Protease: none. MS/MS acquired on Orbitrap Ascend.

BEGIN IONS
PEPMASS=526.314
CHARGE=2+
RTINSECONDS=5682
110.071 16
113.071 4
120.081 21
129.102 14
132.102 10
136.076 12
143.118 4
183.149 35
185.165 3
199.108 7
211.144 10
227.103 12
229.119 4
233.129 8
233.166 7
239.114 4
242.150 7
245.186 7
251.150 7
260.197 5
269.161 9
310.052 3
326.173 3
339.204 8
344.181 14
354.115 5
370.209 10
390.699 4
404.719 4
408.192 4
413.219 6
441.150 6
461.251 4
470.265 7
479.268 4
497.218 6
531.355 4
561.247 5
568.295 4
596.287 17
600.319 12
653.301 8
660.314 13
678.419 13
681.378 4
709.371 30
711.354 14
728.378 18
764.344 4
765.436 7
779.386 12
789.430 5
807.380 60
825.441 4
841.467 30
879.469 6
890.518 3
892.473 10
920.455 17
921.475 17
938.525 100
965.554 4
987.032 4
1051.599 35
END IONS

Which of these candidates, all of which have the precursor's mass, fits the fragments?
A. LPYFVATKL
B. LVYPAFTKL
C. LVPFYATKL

Answer: A
The counts of b and y ions that match are 6 for A, 3 for B and 3 for C.

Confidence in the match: 98%
Annotated peaks:
immonium F	120.081
y1+	132.102
immonium Y	136.076
a2+	183.149
b2+	211.144
y2+	260.197
int(PYF)	408.192
y5+	531.355
y6+	678.419
y8+	938.525